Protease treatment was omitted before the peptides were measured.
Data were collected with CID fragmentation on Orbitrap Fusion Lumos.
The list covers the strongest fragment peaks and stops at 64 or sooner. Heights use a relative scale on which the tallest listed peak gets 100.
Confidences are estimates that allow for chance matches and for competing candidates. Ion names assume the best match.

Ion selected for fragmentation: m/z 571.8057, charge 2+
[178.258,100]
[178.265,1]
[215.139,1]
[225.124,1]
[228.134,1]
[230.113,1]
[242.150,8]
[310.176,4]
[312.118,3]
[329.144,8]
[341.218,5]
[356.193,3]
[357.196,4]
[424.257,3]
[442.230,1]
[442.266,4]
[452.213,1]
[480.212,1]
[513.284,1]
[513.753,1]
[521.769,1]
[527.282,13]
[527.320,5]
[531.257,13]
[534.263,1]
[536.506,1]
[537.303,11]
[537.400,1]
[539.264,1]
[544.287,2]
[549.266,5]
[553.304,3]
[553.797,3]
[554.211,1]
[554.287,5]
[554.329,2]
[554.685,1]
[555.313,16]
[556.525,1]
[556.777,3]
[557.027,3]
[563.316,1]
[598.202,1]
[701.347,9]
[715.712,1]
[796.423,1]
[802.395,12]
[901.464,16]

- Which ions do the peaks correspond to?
  * 701.347 = y6+
* 802.395 = y7+ +T
* 901.464 = y8+ +V
* 242.150 = b2+ +IQ
* 341.218 = b3+ +V
* 442.266 = b4+ +T
* 796.423 = b7+ +PQE
* 527.282 = b9++ +KE
* 442.230 = y8-H2O++
* 225.124 = b2-NH3+
* 424.257 = b4-H2O+

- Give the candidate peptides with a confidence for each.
  #1 IQVTPQEKEA (0.99)

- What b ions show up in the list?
  b2, b3, b4, b7 and b9.

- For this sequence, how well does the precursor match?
  m/z (calc) = 571.8062; error = -0.9 ppm.